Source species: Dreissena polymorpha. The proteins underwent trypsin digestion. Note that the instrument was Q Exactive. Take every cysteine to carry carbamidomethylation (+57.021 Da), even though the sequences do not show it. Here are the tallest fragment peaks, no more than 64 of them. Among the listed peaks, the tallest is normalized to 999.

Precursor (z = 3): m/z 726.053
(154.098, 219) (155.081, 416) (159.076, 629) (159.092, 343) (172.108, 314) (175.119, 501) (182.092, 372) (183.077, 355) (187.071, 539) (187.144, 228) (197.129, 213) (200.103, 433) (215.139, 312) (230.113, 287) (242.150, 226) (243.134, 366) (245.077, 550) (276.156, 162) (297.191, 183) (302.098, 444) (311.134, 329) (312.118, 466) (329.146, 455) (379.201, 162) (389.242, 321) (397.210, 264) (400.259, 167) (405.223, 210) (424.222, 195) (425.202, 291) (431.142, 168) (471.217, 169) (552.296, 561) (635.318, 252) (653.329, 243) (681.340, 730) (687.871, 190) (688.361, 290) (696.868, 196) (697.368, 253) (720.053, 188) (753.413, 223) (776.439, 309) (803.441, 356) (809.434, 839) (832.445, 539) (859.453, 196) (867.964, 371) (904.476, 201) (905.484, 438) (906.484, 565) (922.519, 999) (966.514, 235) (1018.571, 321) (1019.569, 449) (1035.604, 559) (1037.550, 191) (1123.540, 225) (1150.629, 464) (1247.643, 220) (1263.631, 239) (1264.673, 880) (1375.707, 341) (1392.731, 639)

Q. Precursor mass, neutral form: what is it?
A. 2175.137 Da, the result of (m/z minus 1.00728) times 3.

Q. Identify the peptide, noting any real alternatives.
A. QAELAGTIQNDILKEFMVR
Estimated probability: 99%

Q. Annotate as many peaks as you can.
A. 922.519 -> y7; 1264.673 -> y10; 809.434 -> y6; 681.340 -> y5; 1392.731 -> y11; 159.076 -> GT internal; 552.296 -> y4; 1035.604 -> y8; 832.445 -> y14++; 175.119 -> y1; 312.118 -> b3-NH3; 1150.629 -> y9; 329.146 -> b3; 905.484 -> y7-NH3; 200.103 -> b2; 182.092 -> b2-H2O; 867.964 -> y15++; 243.134 -> EL internal; 183.077 -> b2-NH3; 1375.707 -> y11-NH3; 311.134 -> b3-H2O; 1018.571 -> y8-NH3; 172.108 -> a2; 215.139 -> TI internal; 425.202 -> b4-NH3; 688.361 -> y11-NH3++; 230.113 -> AGT internal; 697.368 -> y11++ isotope; 653.329 -> b7-H2O; 187.144 -> TI-CO internal; 242.150 -> IQ internal; 1123.540 -> b11-H2O; 753.413 -> y12++; 1247.643 -> y10-NH3; 197.129 -> TI-H2O internal; 859.453 -> y15-NH3++; 696.868 -> y11++; 424.222 -> b4-H2O; 687.871 -> y11-H2O++; 720.053 -> prec-H2O+++; 471.217 -> IQND internal

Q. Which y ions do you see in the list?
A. y1, y4, y5, y6, y7, y8, y9, y10, y11, y12, y14 and y15.

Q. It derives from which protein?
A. methylmalonyl-CoA mutase (DPMN_058799, A0A9D4C2V9), residues 218 to 236.